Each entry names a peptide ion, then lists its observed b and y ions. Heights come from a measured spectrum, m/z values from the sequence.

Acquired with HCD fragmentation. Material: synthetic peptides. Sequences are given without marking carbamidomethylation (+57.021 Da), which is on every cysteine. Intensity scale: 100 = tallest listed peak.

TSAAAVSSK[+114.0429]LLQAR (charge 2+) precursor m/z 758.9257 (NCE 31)
175.119,7 y1
189.087,5 b2
246.156,9 y2
260.124,13 b3
331.161,17 b4
374.215,18 y3
402.198,23 b5
487.299,14 y4
501.267,7 b6
508.796,4 y8(2+)
558.330,4 y9(2+)
588.299,2 b7
593.849,5 y10(2+)
600.383,13 y5
629.367,6 y11(2+)
664.886,5 y12(2+)
708.402,2 y13(2+)
842.521,10 y6
917.469,1 b9
929.553,27 y7
1016.585,100 y8
1030.553,2 b10
1115.653,46 y9
1143.637,2 b11
1186.690,27 y10
1257.727,9 y11
1328.765,3 y12

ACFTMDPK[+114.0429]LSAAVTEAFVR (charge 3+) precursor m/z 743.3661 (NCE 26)
175.119,8 y1
232.075,54 b2
274.187,5 y2
379.143,11 b3
421.256,12 y3
480.191,12 b4
492.293,20 y4
589.770,4 b9(2+)
611.232,7 b5
621.336,31 y5
633.286,4 b10(2+)
668.805,8 b11(2+)
704.323,9 b12(2+)
722.383,100 y6
726.259,25 b6
751.920,96 y13(2+)
804.381,6 b14(2+)
809.433,25 y14(2+)
821.452,62 y7
874.954,15 y15(2+)
892.489,49 y8
925.477,29 y16(2+)
963.526,24 y9
999.012,66 y17(2+)
1050.558,41 y10
1163.642,17 y11
1178.533,5 b9
1502.833,4 y13

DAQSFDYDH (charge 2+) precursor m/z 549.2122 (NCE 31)
156.077,59 y1
187.071,57 b2
271.104,44 y2
315.130,23 b3
348.635,10 y5(2+)
402.162,8 b4
434.167,35 y3
456.180,4 y7(2+)
549.194,47 y4
696.262,46 y5
783.294,100 y6
911.353,9 y7

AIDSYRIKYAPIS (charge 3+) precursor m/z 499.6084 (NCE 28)
106.050,32 y1
185.128,31 b2
300.155,5 b3
316.187,14 y3
555.801,3 b9(2+)
591.319,24 b10(2+)
599.335,10 y10(2+)
639.846,10 b11(2+)
656.848,100 y11(2+)
696.388,9 b12(2+)
706.352,2 b6
713.390,11 y12(2+)
819.436,2 b7
947.531,1 b8
1110.594,2 b9
1181.631,2 b10

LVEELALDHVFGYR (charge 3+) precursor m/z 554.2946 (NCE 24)
213.160,18 b2
342.202,2 b3
389.703,1 y6(2+)
395.204,1 y3
447.217,2 y7(2+)
471.245,1 b4
503.759,4 y8(2+)
539.277,9 y9(2+)
542.272,3 y4
595.819,10 y10(2+)
641.341,1 y5
660.341,13 y11(2+)
724.862,100 y12(2+)
774.396,15 y13(2+)
778.399,2 y6
893.426,3 y7
1006.510,2 y8
1077.548,1 y9

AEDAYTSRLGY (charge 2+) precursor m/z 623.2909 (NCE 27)
182.081,9 y1
201.087,43 b2
239.103,9 y2
316.114,58 b3
352.187,3 y3
387.151,25 b4
430.219,4 y7(2+)
447.701,2 b8(2+)
508.288,7 y4
550.214,6 b5
595.320,32 y5
651.262,2 b6
696.367,100 y6
859.431,91 y7
894.395,11 b8
930.468,35 y8
1007.479,9 b9
1045.495,80 y9
1064.501,7 b10
1174.537,2 y10

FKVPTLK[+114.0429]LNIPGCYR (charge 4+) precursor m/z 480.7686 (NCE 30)
175.119,5 y1
276.171,15 b2
287.173,2 b5(2+)
326.647,49 y5(2+)
338.182,3 y2
375.239,17 b3
464.784,2 b7(2+)
472.292,2 b4
498.213,4 y3
521.326,3 b8(2+)
555.234,31 y4
573.340,5 b5
578.348,5 b9(2+)
617.822,3 y9(2+)
634.890,2 b10(2+)
652.287,100 y5
686.424,2 b6
765.371,2 y6
879.414,2 y7
928.561,2 b7

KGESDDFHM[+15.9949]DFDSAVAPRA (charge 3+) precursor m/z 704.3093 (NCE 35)
172.108,10 y3(2+)
186.124,13 b2
246.156,3 y2
315.166,13 b3
343.209,50 y3
402.198,3 b4
414.246,58 y4
458.693,42 b8(2+)
513.314,45 y5
517.225,10 b5
532.211,13 b9(2+)
584.352,35 y6
589.725,23 b10(2+)
632.252,35 b6
663.259,5 b11(2+)
666.804,18 y12(2+)
671.383,100 y7
720.772,8 b12(2+)
740.338,10 y13(2+)
764.288,5 b13(2+)
779.321,48 b7
786.410,62 y8
799.807,3 b14(2+)
916.380,13 b8
933.479,38 y9
991.913,10 y18(2+)
1048.506,45 y10
1195.541,10 y11